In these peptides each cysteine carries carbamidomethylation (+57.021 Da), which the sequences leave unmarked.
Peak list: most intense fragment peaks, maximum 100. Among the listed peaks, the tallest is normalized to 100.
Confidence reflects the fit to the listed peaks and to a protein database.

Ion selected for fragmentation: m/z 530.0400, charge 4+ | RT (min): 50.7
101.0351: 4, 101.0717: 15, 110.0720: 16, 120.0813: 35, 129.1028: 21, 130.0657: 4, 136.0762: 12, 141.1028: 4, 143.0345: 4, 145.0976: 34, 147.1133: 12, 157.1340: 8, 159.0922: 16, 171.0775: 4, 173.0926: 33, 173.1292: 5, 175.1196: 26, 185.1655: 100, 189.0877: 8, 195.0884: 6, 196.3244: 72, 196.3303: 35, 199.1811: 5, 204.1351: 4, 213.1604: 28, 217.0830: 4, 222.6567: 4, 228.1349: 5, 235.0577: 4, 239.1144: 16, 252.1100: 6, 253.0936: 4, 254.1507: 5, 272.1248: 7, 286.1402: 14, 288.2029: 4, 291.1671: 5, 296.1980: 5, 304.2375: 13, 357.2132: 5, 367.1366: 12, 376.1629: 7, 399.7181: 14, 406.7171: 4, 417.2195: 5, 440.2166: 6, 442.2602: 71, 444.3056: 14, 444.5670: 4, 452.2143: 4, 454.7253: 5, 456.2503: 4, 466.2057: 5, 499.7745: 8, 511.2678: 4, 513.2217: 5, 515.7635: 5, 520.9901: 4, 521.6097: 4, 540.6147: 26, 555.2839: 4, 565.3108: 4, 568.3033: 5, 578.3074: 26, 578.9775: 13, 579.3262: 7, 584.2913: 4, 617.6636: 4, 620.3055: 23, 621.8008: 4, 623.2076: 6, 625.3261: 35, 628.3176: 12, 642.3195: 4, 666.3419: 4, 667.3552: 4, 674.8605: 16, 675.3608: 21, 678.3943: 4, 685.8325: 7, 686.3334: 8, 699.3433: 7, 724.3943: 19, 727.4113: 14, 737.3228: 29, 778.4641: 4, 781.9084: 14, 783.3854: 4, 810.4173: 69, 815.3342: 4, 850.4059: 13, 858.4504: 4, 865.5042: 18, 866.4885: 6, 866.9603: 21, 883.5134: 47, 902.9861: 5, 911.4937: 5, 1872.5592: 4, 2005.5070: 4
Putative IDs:
#1 LVTAIGDVVNHDPAVGDRLR 0.90
Elemental formula: C91H153N29O29
Calculated mass: 2116.1389 Da
Precursor mass error: -3.8 ppm
From protein: Glycogen phosphorylase, muscle form (PYGM, P11217)
Location: 623-642
Species: Homo sapiens
Measured neutral mass: 2116.131 Da
Order taken from the database: L1-V2, T3-A4, P13-D17
Labelled peaks:
* 110.0720 = imm H
* 145.0976 = internal TA-CO
* 173.0926 = internal TA
* 175.1196 = y1
* 185.1655 = a2
* 213.1604 = b2
* 222.6567 = y3 2+
* 228.1349 = internal AVG
* 252.1100 = internal NH
* 253.0936 = internal HD
* 272.1248 = internal GDV
* 286.1402 = internal IGD
* 288.2029 = y2
* 296.1980 = b3-H2O
* 367.1366 = internal NHD
* 417.2195 = y11 3+
* 440.2166 = internal PAVGD
* 442.2602 = y8 2+
* 444.3056 = y3
* 466.2057 = internal VNHD
* 499.7745 = y9 2+
* 521.6097 = y14 3+
* 540.6147 = y15 3+
* 568.3033 = y10 2+
* 578.3074 = y16 3+
* 625.3261 = y11 2+
* 674.8605 = y12 2+
* 675.3608 = y12 2+ isotope
* 724.3943 = y13 2+
* 781.9084 = y14 2+
* 810.4173 = y15 2+
* 858.4504 = y16-NH3 2+
* 865.5042 = y8-H2O
* 866.4885 = y8-NH3
* 866.9603 = y16 2+
* 883.5134 = y8

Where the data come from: The analysed material came from Homo sapiens. Recorded for this sample: strain: HEK293; material: cells; fraction: 12. The protease here was trypsin. Spectra were acquired by HCD fragmentation.